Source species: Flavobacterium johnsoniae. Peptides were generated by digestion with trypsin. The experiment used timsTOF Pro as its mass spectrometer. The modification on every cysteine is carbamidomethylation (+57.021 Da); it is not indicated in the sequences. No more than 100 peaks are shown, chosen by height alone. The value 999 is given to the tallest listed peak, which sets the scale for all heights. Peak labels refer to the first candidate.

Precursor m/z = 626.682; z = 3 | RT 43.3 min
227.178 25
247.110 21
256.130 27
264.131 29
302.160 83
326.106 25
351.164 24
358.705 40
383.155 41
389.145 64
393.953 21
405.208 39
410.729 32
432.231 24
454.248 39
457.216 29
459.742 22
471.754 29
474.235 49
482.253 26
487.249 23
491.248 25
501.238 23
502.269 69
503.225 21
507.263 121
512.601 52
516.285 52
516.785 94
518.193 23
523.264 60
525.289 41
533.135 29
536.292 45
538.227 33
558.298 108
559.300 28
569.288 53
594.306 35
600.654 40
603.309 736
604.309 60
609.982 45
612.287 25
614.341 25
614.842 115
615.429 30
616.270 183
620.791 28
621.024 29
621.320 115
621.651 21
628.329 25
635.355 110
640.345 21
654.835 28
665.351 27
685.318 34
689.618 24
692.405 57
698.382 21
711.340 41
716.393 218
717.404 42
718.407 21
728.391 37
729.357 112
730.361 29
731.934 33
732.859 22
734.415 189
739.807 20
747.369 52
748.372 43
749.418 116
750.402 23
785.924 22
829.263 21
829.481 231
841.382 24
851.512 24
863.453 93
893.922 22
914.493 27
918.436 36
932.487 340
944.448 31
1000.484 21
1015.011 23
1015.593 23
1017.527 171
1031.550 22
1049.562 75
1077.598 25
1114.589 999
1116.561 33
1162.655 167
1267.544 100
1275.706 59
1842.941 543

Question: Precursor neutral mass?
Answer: M = (m/z − 1.00728) × 3 = 1877.024 Da.

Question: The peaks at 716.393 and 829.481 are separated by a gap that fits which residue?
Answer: Difference 113.088, in line with leucine or isoleucine (L/I) (residue mass 113.084).

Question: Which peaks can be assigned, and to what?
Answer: 405.208 [y(3) +ETR], 603.309 [y(5) +PT], 302.160 [y(5)++], 716.393 [y(6) +I], 358.705 [y(6)++], 829.481 [y(7) +L], 1015.593 [y(9) +SV], 536.292 [b(5)], 635.355 [b(6) +V], 734.415 [b(7) +V], 863.453 [b(8) +E], 432.231 [b(8)++], 1049.562 [b(10) +SV], 525.289 [b(10)++], 1162.655 [b(11) +L], 1275.706 [b(12) +I], 698.382 [y(6)-H2O], 932.487 [b(9)-H2O], 1031.550 [b(10)-H2O], 516.285 [b(10)-H2O++], 604.309 [y(5) isotope]

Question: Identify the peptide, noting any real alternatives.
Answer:
- LHDGLVVESVLIPTETR | 0.99

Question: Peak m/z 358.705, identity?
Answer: Peak m/z 358.705 -> y(6)++: the last 6 residues (IPTETR), charge 2+.